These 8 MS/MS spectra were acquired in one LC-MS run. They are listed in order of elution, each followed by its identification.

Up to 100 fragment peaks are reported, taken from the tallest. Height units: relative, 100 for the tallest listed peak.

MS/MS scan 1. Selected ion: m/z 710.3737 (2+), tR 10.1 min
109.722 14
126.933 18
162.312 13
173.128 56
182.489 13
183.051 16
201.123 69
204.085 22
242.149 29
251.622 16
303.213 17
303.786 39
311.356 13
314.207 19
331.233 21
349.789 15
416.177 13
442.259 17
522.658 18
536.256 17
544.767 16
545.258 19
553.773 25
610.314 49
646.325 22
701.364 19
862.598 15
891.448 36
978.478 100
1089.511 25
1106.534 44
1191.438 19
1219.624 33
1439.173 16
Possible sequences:
* SLLQSSEDEKRK, 90%
Theoretical neutral mass: 1418.7365 Da
Protein: Major antigen-like (LOC116302485, A0A6P8ILG1)
Observed mass: 1418.733 Da
Matched peaks: y8 (978.478), b2 (201.123), a2 (173.128), y10(2+) (610.314), y9 (1106.534), y7 (891.448), y10 (1219.624), internal LQ (242.149), y9-NH3 (1089.511), y9(2+) (553.773), precursor-H2O(2+) (701.364), y9-NH3(2+) (545.258), b3 (314.207), b4 (442.259), y2 (303.213), y9-H2O(2+) (544.767)

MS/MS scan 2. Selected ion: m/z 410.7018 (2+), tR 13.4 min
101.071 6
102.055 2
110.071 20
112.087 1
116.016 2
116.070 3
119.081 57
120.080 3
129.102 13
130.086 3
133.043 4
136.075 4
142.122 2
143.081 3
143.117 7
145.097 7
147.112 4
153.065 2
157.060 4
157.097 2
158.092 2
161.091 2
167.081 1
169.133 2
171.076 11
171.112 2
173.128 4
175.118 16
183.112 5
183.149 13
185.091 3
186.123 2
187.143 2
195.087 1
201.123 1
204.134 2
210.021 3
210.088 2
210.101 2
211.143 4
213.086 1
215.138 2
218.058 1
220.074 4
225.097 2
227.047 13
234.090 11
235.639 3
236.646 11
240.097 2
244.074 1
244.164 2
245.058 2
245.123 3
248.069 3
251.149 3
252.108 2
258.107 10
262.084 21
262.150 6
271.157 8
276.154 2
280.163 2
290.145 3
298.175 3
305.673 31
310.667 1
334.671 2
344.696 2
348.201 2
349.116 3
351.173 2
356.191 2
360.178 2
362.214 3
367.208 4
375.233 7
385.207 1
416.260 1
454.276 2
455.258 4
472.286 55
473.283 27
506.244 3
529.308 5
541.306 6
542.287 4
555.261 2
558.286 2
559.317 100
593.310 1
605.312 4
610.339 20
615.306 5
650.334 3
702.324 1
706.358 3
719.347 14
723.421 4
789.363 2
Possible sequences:
* TC[+57.0215]SPLSR, 99%
Theoretical neutral mass: 819.3909 Da
Protein: ZP domain-containing protein-like isoform X1 (LOC116301747, A0A6P8IIX6)
Observed mass: 819.389 Da
Matched peaks: y5 (559.317), y4 (472.286), b2 (262.084), y1 (175.118), y6 (719.347), internal PL-CO (183.149), y4(2+) (236.646), a2 (234.090), y5-H2O(2+) (271.157), y3 (375.233), y5-H2O (541.306), y2 (262.150), internal LS-H2O (183.112), internal C[+57.0215]S-CO (220.074), y4-NH3 (455.258), y5-NH3 (542.287), internal LS-CO (173.128), C(cam) immonium (133.043), internal PL (211.143), internal SP (185.091), internal C[+57.0215]S (248.069), b3 (349.116), y2-NH3 (245.123), internal SPL (298.175), internal SP-CO (157.097), y6(2+) (360.178), y5(2+) (280.163), y6-H2O(2+) (351.173), y1-NH3 (158.092), y4-H2O (454.276), internal LS (201.123), R-NH3 immonium (112.087), y6-NH3 (702.324), b2-H2O (244.074), internal SP-H2O (167.081), internal SPLS (385.207)

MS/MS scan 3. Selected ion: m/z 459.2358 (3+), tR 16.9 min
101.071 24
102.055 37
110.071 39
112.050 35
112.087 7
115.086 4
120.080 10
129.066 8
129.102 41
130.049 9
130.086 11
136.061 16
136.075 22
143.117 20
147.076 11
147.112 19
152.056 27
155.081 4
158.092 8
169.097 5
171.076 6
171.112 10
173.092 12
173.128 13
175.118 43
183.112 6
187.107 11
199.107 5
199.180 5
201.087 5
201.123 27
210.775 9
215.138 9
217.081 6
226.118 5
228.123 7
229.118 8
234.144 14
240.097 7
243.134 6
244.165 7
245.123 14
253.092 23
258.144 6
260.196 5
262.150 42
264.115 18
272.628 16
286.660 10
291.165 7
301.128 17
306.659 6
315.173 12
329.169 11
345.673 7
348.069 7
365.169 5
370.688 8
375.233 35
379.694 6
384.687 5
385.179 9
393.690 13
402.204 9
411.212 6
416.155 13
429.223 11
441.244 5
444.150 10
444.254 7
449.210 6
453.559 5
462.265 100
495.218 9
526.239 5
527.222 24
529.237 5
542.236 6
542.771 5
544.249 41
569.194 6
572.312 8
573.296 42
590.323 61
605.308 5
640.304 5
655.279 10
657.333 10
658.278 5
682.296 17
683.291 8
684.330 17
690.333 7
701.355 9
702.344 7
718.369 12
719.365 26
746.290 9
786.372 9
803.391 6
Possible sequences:
* KYHDLEQSLSR, 99%
Theoretical neutral mass: 1374.6892 Da
Protein: GRIP and coiled-coil domain-containing protein 2-like (LOC116301995, A0A6P8IJG5)
Observed mass: 1374.686 Da
Matched peaks: y4 (462.265), y5 (590.323), y1 (175.118), y2 (262.150), y5-NH3 (573.296), b4 (544.249), H immonium (110.071), E immonium (102.055), y3 (375.233), internal SL (201.123), y6 (719.365), b4-NH3 (527.222), Q immonium (101.071), internal HD (253.092), Y immonium (136.075), b4-NH3(2+) (264.115), internal YH (301.128), b4(2+) (272.628), y2-NH3 (245.123), b6(2+) (393.690), internal YHD (416.155), internal SL-CO (173.128), b5(2+) (329.169), b3 (429.223), y5-H2O(2+) (286.660), b5 (657.333), b6-NH3(2+) (385.179), y6-H2O (701.355), internal LE-CO (215.138), b6 (786.372), internal HDLE (495.218), internal DL (229.118), y5-H2O (572.312), y1-NH3 (158.092), y6-NH3 (702.344), R-NH3 immonium (112.087), y4-H2O (444.254), internal SL-H2O (183.112), internal LE (243.134), b3-H2O (411.212), b7-NH3(2+) (449.210), precursor-NH3(3+) (453.559), internal YHDL (529.237), y9(2+) (542.771), b4-H2O (526.239), b5-NH3 (640.304), b6-H2O(2+) (384.687)

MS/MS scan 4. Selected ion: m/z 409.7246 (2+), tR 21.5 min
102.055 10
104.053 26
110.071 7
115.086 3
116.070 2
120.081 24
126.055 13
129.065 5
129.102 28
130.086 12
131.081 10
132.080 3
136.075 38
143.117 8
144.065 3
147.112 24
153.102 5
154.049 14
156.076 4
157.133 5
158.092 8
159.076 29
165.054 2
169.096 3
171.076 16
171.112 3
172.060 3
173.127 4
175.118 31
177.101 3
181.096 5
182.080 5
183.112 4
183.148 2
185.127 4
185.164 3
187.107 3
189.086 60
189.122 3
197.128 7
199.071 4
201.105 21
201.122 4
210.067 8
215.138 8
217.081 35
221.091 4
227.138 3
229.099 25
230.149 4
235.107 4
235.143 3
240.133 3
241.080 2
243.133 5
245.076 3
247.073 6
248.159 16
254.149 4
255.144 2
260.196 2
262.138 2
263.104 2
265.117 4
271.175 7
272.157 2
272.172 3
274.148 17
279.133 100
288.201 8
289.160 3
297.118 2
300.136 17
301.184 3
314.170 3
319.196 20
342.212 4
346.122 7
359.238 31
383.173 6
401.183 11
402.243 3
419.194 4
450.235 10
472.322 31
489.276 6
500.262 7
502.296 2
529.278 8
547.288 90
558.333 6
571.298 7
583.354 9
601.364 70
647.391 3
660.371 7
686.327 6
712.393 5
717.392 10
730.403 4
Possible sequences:
* TGLPMATK, 99%
Theoretical neutral mass: 817.4368 Da
Protein: Uncharacterized protein LOC116288165 isoform X2 (LOC116288165, A0A6P8H5N4)
Observed mass: 817.435 Da
Matched peaks: y5 (547.288), b2 (159.076), y1-H2O (129.102), M immonium (104.053), y1 (147.112), y3 (319.196), y5(2+) (274.148), internal PMA (300.136), y2 (248.159), y1-NH3 (130.086), internal PMAT (401.183), a2 (131.081), y4 (450.235), y7 (717.392), y5-H2O (529.278), y6 (660.371), y2-H2O (230.149), b3-H2O (254.149), y3-H2O (301.184), b3 (272.157)

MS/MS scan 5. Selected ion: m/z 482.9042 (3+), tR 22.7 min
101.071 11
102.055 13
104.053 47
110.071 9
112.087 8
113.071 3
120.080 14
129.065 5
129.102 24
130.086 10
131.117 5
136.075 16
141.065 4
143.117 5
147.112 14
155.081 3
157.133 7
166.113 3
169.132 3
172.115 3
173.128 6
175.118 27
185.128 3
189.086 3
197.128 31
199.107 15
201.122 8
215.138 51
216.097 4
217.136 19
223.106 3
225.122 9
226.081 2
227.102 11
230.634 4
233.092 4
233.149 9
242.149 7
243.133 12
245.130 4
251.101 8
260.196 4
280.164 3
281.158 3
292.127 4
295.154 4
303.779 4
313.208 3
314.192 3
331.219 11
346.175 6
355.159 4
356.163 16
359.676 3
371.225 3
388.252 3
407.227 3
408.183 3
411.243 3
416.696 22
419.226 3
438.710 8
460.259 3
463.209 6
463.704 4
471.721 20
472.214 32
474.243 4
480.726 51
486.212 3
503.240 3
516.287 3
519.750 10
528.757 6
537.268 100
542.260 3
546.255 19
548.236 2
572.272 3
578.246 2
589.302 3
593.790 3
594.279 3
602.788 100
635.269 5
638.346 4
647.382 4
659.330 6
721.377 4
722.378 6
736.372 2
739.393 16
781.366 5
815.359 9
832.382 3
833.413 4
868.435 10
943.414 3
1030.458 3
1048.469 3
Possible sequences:
* ELMLQNEEERR, 99%
Theoretical neutral mass: 1445.6933 Da
Protein: Myosin-10-like (LOC116307794, A0A6P8J216)
Observed mass: 1445.691 Da
Matched peaks: y8(2+) (537.268), y9(2+) (602.788), y7(2+) (480.726), a2 (215.138), M immonium (104.053), y7-NH3(2+) (472.214), y1 (175.118), y6(2+) (416.696), y7-H2O(2+) (471.721), internal LM-CO (217.136), b3-H2O (356.163), a1 (102.055), b2 (243.133), y2 (331.219), Q immonium (101.071), b2-H2O (225.122), y6-NH3 (815.359), R-NH3 immonium (112.087), internal LQ (242.149), y10(2+) (659.330), y8-NH3(2+) (528.757), a3 (346.175), y4(2+) (295.154), internal LM (245.130), y3(2+) (230.634), y7-NH3 (943.414), y5(2+) (359.676), y6 (832.382), y9-NH3(2+) (594.279), y2(2+) (166.113), y6-NH3(2+) (408.183), y4-NH3 (572.272), y4 (589.302), y2-H2O (313.208), y2-NH3 (314.192), y3 (460.259)

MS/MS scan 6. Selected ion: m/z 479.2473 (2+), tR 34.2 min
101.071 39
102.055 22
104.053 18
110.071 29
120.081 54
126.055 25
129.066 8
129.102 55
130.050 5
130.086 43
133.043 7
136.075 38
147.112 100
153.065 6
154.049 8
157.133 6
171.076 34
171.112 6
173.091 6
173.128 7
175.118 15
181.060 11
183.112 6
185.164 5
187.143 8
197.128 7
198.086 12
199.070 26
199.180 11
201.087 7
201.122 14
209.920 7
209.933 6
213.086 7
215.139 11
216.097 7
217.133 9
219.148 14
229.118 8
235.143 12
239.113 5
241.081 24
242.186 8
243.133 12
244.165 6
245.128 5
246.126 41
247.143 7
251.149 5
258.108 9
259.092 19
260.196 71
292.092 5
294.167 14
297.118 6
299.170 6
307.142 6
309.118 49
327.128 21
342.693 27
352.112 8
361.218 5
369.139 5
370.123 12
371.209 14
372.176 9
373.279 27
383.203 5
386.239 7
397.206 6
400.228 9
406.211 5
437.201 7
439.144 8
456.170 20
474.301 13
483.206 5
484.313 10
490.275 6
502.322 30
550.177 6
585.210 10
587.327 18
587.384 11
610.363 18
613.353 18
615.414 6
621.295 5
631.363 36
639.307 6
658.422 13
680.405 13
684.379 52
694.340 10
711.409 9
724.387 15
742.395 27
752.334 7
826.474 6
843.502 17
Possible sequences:
* [-17.0265]-QSQEEILK, 99%
Theoretical neutral mass: 956.4815 Da
Protein: GRIP and coiled-coil domain-containing protein 2-like (LOC116301995, A0A6P8IJG5)
Observed mass: 956.480 Da
Matched peaks: y1 (147.112), y2 (260.196), y1-H2O (129.102), b3-H2O (309.118), y1-NH3 (130.086), Q immonium (101.071), y5 (631.363), a2 (171.076), y4 (502.322), y6-NH3 (742.395), y3 (373.279), b2 (199.070), E immonium (102.055), b3 (327.128), b4 (456.170), y5-H2O (613.353), y6-H2O(2+) (371.209), b2-H2O (181.060), b5 (585.210), y4-H2O (484.313), internal EEI (372.176), b4-NH3 (439.144), y2-H2O (242.186)
Likely also present: IGQAIISVR [z=2] - b2 (171.112), y1 (175.118), b3 (299.170), y3 (361.218), y4 (474.301), y5 (587.384), y6 (658.422), y8 (843.502)

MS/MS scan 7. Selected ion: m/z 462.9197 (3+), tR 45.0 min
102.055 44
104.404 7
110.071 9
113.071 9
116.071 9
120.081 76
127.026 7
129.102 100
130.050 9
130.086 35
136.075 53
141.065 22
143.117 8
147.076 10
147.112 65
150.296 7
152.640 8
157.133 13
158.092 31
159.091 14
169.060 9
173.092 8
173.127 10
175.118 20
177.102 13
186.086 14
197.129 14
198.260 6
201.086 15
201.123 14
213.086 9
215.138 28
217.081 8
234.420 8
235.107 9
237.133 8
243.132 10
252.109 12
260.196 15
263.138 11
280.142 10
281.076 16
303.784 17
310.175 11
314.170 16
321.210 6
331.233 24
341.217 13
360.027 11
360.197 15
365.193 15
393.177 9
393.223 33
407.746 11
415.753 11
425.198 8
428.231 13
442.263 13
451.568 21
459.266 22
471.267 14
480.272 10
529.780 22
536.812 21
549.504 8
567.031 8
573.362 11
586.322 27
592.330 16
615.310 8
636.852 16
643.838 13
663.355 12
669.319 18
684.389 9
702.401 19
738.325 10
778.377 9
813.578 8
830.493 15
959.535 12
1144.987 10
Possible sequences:
* NAELEKELEALK, 99%
Theoretical neutral mass: 1385.7402 Da
Protein: GRIP and coiled-coil domain-containing protein 2-like (LOC116301995, A0A6P8IJG5)
Observed mass: 1385.737 Da
Matched peaks: y1-H2O (129.102), y1 (147.112), E immonium (102.055), y1-NH3 (130.086), a2 (158.092), y3 (331.233), y9(2+) (536.812), y6 (702.401), y11(2+) (636.852), y10-H2O(2+) (592.330), internal AEL (314.170), y2 (260.196), y7 (830.493), b2 (186.086), y8-H2O(2+) (471.267), y4-H2O (442.263), y8 (959.535), y7(2+) (415.753), y5 (573.362), y8(2+) (480.272), b2-NH3 (169.060), y6-H2O (684.389)

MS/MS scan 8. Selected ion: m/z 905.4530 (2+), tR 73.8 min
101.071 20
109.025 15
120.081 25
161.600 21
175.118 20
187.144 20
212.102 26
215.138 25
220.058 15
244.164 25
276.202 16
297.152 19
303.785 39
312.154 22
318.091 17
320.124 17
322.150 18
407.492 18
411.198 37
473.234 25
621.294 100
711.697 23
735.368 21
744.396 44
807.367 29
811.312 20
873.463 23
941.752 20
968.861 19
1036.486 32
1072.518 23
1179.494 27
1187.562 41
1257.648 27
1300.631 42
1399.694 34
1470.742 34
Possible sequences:
* NPQAVLDVLNFYDSSK, 90%
Theoretical neutral mass: 1808.8945 Da
Protein: non-specific serine/threonine protein kinase (LOC116290823, A0A6P8HDN0)
Observed mass: 1808.891 Da
Matched peaks: y11 (1300.631), y10 (1187.562), b4 (411.198), y12 (1399.694), y13 (1470.742), b2 (212.102), F immonium (120.081), y9 (1072.518), Q immonium (101.071), internal PQA (297.152), b3-H2O (322.150)

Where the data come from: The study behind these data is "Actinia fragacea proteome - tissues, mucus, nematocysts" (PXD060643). Source species: Actinia fragacea. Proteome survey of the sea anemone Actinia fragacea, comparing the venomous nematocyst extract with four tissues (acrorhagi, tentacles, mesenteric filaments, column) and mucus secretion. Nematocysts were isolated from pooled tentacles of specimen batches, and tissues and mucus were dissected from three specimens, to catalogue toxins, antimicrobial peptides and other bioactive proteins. The sample: extract: SDT buffer protein extract, trypsin digest. Cleavage enzyme: trypsin. Instrument = Q Exactive HF; fragmentation = HCD.